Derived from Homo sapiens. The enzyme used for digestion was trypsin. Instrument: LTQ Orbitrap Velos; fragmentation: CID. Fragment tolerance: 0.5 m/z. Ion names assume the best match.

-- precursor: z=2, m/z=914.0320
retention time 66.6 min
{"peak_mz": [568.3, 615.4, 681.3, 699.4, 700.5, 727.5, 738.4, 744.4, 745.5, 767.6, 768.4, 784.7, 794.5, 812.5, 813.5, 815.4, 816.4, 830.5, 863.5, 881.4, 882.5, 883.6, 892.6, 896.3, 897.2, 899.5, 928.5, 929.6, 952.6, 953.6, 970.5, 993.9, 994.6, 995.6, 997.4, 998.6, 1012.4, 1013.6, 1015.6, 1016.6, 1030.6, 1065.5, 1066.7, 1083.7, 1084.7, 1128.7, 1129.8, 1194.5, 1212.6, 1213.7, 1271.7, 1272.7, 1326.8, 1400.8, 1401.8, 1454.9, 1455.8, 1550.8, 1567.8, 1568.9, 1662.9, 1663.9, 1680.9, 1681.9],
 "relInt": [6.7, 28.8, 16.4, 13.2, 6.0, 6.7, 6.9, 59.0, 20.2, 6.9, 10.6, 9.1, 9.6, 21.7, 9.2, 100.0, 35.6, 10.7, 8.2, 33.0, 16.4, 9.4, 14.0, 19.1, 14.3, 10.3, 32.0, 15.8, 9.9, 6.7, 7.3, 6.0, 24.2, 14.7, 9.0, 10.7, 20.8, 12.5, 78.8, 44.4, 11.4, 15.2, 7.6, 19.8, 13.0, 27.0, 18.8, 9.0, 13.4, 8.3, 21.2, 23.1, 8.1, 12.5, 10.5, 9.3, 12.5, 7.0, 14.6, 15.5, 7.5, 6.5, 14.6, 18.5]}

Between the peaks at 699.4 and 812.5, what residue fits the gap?
Here the gap is 113.1, a match for leucine or isoleucine (L/I) with its residue mass of 113.1.

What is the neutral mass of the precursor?
By the relation M = (m/z − 1.00728) × 2, M is 1826.049 Da.

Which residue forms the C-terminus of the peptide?
Residue: lysine (K).

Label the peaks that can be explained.
y5	615.4
y6	744.4
y7	815.4
y8	928.5
y9	1015.6
y10	1128.7
y11	1271.7
y12	1400.8
b6	699.4
b7	812.5
b8	899.5
b10	1083.7
b11	1212.6
b12	1326.8
b13	1454.9
b14	1567.8
b15	1680.9
y6-NH3	727.5
b6-H2O	681.3
b7-H2O	794.5
b9-H2O	994.6
b14-NH3	1550.8
b15-H2O	1662.9
b6 13C	700.5
y6 13C	745.5
b7 13C	813.5
y7 13C	816.4
y8 13C	929.6
b9-H2O 13C	995.6
y9 13C	1016.6
b10 13C	1084.7
y10 13C	1129.8
b11 13C	1213.7
y12 13C	1401.8
b14 13C	1568.9
b15 13C	1681.9

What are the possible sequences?
LSLLEE(+14.02)LSLAENQLLK
Estimated confidence: fairly high, 85%

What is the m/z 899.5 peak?
Ion b8 is the peak at m/z 899.5: the first 8 residues (LSLLEELS), charge 1+.